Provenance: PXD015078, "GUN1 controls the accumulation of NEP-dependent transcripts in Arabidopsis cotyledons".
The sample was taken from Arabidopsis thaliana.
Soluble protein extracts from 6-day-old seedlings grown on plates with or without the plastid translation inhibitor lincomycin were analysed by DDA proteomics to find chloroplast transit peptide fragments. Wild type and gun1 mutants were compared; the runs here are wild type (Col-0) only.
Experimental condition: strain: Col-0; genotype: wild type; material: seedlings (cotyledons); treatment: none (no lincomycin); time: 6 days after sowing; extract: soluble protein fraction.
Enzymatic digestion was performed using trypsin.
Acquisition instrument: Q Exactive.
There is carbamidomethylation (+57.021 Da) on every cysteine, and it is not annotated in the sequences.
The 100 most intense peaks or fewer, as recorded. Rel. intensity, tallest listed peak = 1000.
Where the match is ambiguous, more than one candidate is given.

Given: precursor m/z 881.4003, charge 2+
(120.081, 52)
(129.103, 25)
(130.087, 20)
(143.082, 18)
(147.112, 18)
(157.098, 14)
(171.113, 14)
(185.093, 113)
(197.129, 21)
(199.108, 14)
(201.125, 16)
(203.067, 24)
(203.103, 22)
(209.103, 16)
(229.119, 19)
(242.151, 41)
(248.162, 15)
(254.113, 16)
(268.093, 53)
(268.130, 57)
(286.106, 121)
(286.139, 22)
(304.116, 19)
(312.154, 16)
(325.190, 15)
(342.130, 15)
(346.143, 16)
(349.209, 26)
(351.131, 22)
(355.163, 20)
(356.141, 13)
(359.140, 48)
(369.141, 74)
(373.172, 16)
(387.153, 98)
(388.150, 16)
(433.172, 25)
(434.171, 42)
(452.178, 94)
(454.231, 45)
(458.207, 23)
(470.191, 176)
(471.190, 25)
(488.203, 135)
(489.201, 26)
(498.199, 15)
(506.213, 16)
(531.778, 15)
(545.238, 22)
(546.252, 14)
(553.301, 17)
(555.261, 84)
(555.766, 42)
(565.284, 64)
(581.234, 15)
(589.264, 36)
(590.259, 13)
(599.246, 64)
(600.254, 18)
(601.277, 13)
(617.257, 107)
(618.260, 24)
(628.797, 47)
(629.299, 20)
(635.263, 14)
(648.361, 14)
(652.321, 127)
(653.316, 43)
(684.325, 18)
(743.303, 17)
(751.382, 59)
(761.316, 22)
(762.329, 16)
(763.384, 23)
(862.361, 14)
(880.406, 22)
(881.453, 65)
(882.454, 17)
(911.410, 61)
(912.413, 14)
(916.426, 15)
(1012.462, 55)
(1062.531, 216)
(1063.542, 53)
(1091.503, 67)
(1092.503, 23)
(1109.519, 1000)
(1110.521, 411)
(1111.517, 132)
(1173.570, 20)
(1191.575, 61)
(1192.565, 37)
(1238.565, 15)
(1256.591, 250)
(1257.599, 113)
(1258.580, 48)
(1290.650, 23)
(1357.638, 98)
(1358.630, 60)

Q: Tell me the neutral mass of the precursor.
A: From (m/z − 1.00728) × 2 we get 1760.786 Da.

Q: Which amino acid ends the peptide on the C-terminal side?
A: Lysine (K)

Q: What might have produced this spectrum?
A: DSTTTFPTCVSSETTK
Probability correct: 99%
Alternatives: none close

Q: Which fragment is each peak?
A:
m/z 1109.52: y10
m/z 1110.52: y10 13C
m/z 1256.59: y11
m/z 488.20: b5-H2O
m/z 1111.52: y10 13C2
m/z 652.32: y6
m/z 286.11: b3-H2O
m/z 1257.60: y11 13C
m/z 185.09: int. TT-H2O
m/z 387.15: b4-H2O
m/z 1357.64: y12
m/z 555.26: y10^2
m/z 1091.50: y10-H2O
m/z 565.28: y5
m/z 911.41: y8
m/z 1358.63: y12 13C
m/z 751.38: y7
m/z 1012.46: y9
m/z 120.08: Imm-F
m/z 359.14: int. PTC
m/z 628.80: y11^2
m/z 555.77: y10^2 13C
m/z 434.17: int. CVSS
m/z 349.21: y3
m/z 129.10: y1-H2O
m/z 203.07: b2
m/z 458.21: int. PTCV
m/z 1092.50: y10-H2O 13C
m/z 203.10: int. TT
m/z 545.24: int. PTCVS
m/z 629.30: y11^2 13C
m/z 130.09: y1-NH3
m/z 304.12: b3
m/z 147.11: y1
m/z 506.21: b5
m/z 248.16: y2
m/z 1238.57: y11-H2O
m/z 912.41: y8 13C
m/z 199.11: int. PT
m/z 546.25: y10-H2O^2
m/z 171.11: int. PT-CO
m/z 635.26: b6-H2O

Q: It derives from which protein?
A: PfkB-like carbohydrate kinase family protein (At4g28706, F4JM15), residues 302 to 317 (other genes whose proteins hold it: 2).

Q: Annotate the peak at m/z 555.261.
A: m/z: 555.261 | Ion: y10^2 | Description: the last 10 residues (PTCVSSETTK), charge 2+